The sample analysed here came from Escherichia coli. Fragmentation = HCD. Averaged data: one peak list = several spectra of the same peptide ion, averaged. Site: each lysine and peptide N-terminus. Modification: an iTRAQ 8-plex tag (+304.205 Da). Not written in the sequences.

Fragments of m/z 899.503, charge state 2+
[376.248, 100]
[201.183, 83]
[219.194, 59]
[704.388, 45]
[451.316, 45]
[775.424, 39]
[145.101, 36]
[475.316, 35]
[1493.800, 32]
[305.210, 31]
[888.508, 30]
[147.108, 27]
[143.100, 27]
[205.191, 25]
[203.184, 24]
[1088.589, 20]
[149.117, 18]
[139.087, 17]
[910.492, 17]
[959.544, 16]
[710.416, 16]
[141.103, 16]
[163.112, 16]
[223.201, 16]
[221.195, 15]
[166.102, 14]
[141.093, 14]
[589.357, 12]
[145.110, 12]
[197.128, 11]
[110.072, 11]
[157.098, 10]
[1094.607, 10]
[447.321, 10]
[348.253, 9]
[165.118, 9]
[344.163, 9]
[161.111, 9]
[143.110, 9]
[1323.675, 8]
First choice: AVNDAIAEMQK
How sure: firm, 99%
Elemental formula: C63[13C]14H132N20[15N]2O24S
Monoisotopic mass: 1796.9916 Da
Bond coverage: 9 of 10
From protein: L-cystine-binding protein TcyJ (tcyJ, P0AEM9)
Residues: 238-248
Species: Escherichia coli
Stretches of unproven order: M9-Q10
Explained peaks: 376.248 [b1]; 704.388 [b4]; 451.316 [y1]; 775.424 [b5]; 475.316 [b2]; 305.210 [cleaved tag]; 888.508 [b6]; 1088.589 [b8]; 910.492 [y5]; 959.544 [b7]; 710.416 [y3]; 589.357 [b3]; 1094.607 [y7]; 447.321 [a2]; 348.253 [a1]; 1323.675 [y9]